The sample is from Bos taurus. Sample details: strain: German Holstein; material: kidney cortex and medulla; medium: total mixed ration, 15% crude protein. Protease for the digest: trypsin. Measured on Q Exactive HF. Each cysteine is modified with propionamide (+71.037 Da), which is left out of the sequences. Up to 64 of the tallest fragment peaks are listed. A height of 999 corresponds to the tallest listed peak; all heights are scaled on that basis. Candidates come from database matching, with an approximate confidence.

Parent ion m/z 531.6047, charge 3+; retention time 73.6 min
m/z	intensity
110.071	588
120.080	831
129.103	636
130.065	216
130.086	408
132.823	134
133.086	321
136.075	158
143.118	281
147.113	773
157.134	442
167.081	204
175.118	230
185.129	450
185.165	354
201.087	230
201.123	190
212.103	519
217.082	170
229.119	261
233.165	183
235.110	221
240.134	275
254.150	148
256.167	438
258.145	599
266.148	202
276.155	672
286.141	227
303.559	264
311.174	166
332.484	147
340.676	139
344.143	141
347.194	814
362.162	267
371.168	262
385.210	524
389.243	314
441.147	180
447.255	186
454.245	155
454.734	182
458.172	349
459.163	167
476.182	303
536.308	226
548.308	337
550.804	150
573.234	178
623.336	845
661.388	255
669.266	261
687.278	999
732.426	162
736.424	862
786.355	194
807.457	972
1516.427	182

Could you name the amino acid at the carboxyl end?
K (lysine).

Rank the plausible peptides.
QMTDPNVALSFLEK
Reliability: 99%

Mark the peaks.
m/z 120.080: imm(F)
m/z 129.103: y1-H2O
m/z 130.086: y1-NH3
m/z 147.113: y1
m/z 157.134: internal AL-CO
m/z 185.129: internal AL
m/z 201.123: internal LS
m/z 212.103: internal PN
m/z 217.082: internal TD
m/z 235.110: internal SF
m/z 258.145: y2-H2O
m/z 276.155: y2
m/z 311.174: internal PNV
m/z 389.243: y3
m/z 458.172: b4-H2O
m/z 476.182: b4
m/z 536.308: y4
m/z 550.804: y10-NH3++
m/z 573.234: b5
m/z 623.336: y5
m/z 669.266: b6-H2O
m/z 687.278: b6
m/z 736.424: y6
m/z 807.457: y7

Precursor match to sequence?
By calculation the m/z is 531.6045, which means an error of +0.4 ppm.

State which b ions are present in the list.
b4, b5 and b6.